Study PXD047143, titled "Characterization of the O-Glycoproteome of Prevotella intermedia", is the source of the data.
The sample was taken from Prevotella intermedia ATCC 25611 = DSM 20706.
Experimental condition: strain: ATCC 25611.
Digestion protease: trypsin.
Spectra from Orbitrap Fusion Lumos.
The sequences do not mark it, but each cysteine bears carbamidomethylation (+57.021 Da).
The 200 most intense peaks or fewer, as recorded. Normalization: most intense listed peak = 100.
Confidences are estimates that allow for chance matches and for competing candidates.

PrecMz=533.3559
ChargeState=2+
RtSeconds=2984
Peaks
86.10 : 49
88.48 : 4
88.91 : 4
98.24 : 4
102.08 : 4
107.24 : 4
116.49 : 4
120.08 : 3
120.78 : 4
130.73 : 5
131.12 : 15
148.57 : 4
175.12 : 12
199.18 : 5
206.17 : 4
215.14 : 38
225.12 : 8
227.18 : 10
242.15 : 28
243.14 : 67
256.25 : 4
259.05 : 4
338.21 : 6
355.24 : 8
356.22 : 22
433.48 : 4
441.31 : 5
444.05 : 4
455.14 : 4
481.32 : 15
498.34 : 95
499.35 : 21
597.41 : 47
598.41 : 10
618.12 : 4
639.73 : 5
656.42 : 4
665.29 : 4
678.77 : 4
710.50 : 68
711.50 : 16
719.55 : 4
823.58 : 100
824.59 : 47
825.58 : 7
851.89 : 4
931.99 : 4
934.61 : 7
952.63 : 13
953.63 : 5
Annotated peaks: y7 (823.58), y4 (498.34), y6 (710.50), b2 (243.14), imm. L/I (86.10), y5 (597.41), y7 13C (824.59), a2 (215.14), b3 (356.22), y4 13C (499.35), y6 13C (711.50), y4-NH3 (481.32), y8 (952.63), y1 (175.12), y5 13C (598.41), internal LL (227.18), b2-H2O (225.12), b3-H2O (338.21), y8 13C (953.63), internal LL-CO (199.18)
Possible identities: {"LQ(+0.98)LLVPIIR": "99%"}
Elemental formula: C51H92N12O12
Calculated monoisotopic mass: 1064.6958 Da
Share of listed intensity explained: 79%
Bonds covered: 6 of 8
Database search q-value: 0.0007
Residues the ladder does not order: P6-I8